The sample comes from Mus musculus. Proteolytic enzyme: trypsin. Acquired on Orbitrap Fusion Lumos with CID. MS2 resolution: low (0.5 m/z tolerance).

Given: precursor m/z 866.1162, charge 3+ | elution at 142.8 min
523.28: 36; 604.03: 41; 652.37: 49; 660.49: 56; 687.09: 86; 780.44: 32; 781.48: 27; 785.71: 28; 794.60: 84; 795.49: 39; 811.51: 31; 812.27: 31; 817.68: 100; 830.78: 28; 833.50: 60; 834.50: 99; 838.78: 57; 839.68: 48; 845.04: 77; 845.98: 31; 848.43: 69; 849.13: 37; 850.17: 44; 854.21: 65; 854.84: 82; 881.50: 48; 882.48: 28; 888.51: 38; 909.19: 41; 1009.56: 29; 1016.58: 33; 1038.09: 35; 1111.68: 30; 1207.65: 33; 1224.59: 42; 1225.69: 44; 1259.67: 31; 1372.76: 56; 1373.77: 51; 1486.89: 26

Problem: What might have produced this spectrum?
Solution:
1. [TMT6plex]-PYAVDLQDQINTQTQEM[Oxidation]K[TMT6plex], high, 99%

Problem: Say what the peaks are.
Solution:
| m/z | ion |
|---|---|
| 687.09 | b10++ |
| 794.60 | b12++ |
| 854.84 | y12++ |
| 660.49 | b4 |
| 1372.76 | b10 |
| 1373.77 | b10 13C |
| 652.37 | y3 |
| 881.50 | y5 |
| 1224.59 | y8 |
| 909.19 | b14++ |
| 888.51 | b6 |
| 523.28 | y2 |
| 1016.58 | b7 |
| 780.44 | y4 |
| 1259.67 | b9 |
| 1009.56 | y6 |
| 785.71 | b12-H2O++ |
| 882.48 | y5 13C |
| 1486.89 | b11 |

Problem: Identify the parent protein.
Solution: Apolipoprotein A-IV (Apoa4, P06728), residues 137 to 154.